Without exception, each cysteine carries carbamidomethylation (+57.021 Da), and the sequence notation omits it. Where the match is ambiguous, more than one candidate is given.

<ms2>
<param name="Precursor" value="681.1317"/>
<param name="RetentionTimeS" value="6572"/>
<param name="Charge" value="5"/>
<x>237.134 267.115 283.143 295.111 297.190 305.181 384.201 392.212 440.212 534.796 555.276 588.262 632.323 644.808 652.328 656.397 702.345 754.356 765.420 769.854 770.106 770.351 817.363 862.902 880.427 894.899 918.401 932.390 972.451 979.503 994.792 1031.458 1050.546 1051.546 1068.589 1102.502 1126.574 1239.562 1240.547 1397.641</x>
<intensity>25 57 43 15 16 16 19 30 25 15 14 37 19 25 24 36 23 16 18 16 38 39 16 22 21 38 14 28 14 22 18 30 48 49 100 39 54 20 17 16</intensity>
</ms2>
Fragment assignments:
m/z 305.181: y3
m/z 392.212: y4
m/z 440.212: int PGGID
m/z 555.276: y5
m/z 702.345: y6
m/z 817.363: y7
m/z 862.902: y16-CH4SO++
m/z 894.899: y16++
m/z 932.390: y8
m/z 1031.458: y9
m/z 1102.502: y10
m/z 1239.562: y11
m/z 1397.641: y13
Sequence: LVIPGGIDTHTHMQLPFM(+15.99)GTHAVDDFYSGTK
Certainty: strong
PTMs: oxidation on M18; Monoisotopic mass: 3400.6220 Da; Precursor error: +0.0 ppm; Share of listed intensity explained: 28%; Bond coverage: 11 of 30; Stretches of unproven order: L1-L15, P16-M18, G19-T20, G29-K31

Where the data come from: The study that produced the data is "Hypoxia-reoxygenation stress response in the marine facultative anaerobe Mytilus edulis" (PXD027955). The analysed material came from Mytilus edulis. Protease used: trypsin. The mass spectrometer was Q Exactive.